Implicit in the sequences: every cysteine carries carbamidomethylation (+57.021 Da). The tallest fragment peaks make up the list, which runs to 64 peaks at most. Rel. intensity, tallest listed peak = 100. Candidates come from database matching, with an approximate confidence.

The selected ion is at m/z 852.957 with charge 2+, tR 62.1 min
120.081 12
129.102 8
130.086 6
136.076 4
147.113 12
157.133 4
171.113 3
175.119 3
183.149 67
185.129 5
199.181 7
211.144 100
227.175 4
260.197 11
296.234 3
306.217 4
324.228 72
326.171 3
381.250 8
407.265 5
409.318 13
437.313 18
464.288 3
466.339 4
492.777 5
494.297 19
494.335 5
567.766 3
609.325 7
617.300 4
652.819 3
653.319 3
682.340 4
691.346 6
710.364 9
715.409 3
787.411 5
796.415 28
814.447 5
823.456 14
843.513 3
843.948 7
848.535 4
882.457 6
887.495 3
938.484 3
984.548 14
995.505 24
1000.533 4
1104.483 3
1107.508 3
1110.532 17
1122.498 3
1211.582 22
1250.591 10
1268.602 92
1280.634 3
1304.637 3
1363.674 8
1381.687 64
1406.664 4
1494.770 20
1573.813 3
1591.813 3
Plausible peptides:
1. LPILGTDGDLTDSFLK	99%
Modified residues: none
Share of listed intensity explained: 88%
Cleavages seen: 14 of 15
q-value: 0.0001
Order not shown by the fragments: L10-T11
Labelled peaks: b2 (211.144) | y12 (1268.602) | b3 (324.228) | a2 (183.149) | y13 (1381.687) | y15++ (796.415) | y9 (995.505) | y11 (1211.582) | y14 (1494.770) | y4 (494.297) | b4 (437.313) | y10 (1110.532) | y7 (823.456) | a4 (409.318) | y1 (147.113) | immonium F (120.081) | y2 (260.197) | y12-H2O (1250.591) | y1-H2O (129.102) | y13-H2O (1363.674) | int PILG (381.250) | p-H2O++ (843.948) | y5 (609.325) | int IL-CO (199.181) | y1-NH3 (130.086) | y13++ (691.346) | b9 (882.457) | y3 (407.265) | y15-H2O++ (787.411) | b5 (494.335) | int IL (227.175) | y13-H2O++ (682.340) | a5 (466.339) | b3-H2O (306.217) | a3 (296.234) | b13-H2O (1280.634) | y15 (1591.813) | y8 (938.484) | y15-H2O (1573.813) | int LG (171.113)

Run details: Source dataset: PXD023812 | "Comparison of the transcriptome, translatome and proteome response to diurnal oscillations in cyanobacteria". The sample was sourced from Synechocystis sp. PCC 6803 substr. GT-I. Recorded for this sample: strain: PCC 6803 substrain GT-I; material: cells; medium: BG-11; setting: turbidostat photobioreactor, artificial day-night light regime, 7% CO2. Digestion of the proteins employed trypsin. Fragmentation: HCD; instrument: Q Exactive HF.